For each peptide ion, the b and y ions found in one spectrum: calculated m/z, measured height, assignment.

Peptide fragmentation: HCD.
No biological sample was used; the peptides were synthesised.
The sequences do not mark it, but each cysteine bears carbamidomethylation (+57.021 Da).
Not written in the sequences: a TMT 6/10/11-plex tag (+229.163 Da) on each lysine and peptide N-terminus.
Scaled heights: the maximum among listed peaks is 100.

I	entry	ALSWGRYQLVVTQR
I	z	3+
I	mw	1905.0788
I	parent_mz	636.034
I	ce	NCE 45
     Ion m/z          int   Annotation
     175.119          100           y1
     301.207           59           b1
     303.178           11           y2
     404.225           20           y3
     414.291           57           b2
     450.766           11         b6++
     501.323           55           b3
     503.294           26           y4
     532.298            8         b7++
     596.327           47         b8++
     602.362           32           y5
     610.349            3        y10++
     652.869           30         b9++
     687.403           15           b4
     702.404           18        b10++
     703.389            4        y11++
     715.446           22           y6
     744.424           13           b5
     751.938            4        b11++
     803.447            4        y13++
     843.505           15           y7
    1006.568           23           y8
    1063.589            5           b7
    1219.691            9          y10
    1304.731            3           b9

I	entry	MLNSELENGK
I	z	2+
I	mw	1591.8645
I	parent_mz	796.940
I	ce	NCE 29
     Ion m/z          int   Annotation
     361.211          100           b1
     376.276           33           y1
     433.297           39           y2
     474.295           57           b2
     547.340           67           y3
     588.338           39           b3
     675.370           23           b4
     676.383           39           y4
     789.467           65           y5
     804.412           69           b5
     917.496           39           b6
     918.509           27           y6
    1005.541           39           y7
    1046.539           43           b7
    1119.584           51           y8
    1160.582           27           b8
    1217.603           11           b9
    1232.668           56           y9

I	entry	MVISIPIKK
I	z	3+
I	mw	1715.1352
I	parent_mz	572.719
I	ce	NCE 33
     Ion m/z          int   Annotation
     361.211            4           b1
     367.270            1         y2++
     376.276            2           y1
     460.279            4           b2
     472.339           18         y4++
     528.881            2         y5++
     572.397          100         y6++
     628.939            6         y7++
     660.395            5           b4
     670.941            2         b8++
     678.473            8         y8++
     733.534            1           y2
     773.479            4           b5
     943.670            5           y4

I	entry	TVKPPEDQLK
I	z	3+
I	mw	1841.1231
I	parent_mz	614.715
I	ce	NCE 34
     Ion m/z          int   Annotation
     331.218           15           b1
     376.276           22           y1
     394.276           55         b3++
     430.286           13           b2
     442.802            4         b4++
     479.774            2         y6++
     489.360            9           y2
     528.300           22         y7++
     555.850           23         b6++
     613.363          100         b7++
     617.418           50           y3
     677.393           15         b8++
     706.929           16         y8++
     732.445           12           y4
     733.935            8         b9++
     756.464           10         y9++
     787.544           14           b3
     861.488            3           y5
     958.541            7           y6
    1055.593           27           y7